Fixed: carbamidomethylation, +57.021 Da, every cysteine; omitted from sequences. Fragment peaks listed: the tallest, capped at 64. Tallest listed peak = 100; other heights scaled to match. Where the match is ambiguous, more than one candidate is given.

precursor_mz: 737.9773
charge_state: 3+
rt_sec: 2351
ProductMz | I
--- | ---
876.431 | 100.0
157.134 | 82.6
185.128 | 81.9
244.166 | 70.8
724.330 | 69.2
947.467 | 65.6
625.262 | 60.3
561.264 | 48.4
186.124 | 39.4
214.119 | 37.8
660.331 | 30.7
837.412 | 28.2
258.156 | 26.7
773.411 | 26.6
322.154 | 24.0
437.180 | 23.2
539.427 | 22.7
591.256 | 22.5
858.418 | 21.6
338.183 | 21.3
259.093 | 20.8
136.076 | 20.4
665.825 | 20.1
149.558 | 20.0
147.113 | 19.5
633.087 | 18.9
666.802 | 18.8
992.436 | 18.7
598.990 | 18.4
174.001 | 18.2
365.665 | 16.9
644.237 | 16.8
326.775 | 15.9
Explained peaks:
* 322.154 = y2
* 437.180 = y3
* 625.262 = y5
* 724.330 = y6
* 837.412 = y7
* 214.119 = b2
* 258.156 = y2-CH4SO
* 561.264 = y5-CH4SO
* 660.331 = y6-CH4SO
* 773.411 = y7-CH4SO
* 186.124 = a2
Proposed sequence: VNDEEEEEENSAIVSTDM(+15.99)R (0.90)
Modified residues: oxidation on M18
Precursor error: -0.9 ppm
Explained intensity: 36%
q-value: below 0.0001

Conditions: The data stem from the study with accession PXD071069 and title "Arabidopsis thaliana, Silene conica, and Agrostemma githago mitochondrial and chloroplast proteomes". Experimental condition: organism: Arabidopsis thaliana; strain: Col-0; material: purified chloroplasts from rosette leaves; time: about 9 weeks after sowing; medium: potting mix, short day (10 h light); extract: PreOmics iST lysis, S-trap tryptic digest. Digestion was done with trypsin. The measurements used Q Exactive HF as the mass spectrometer and HCD for fragmentation.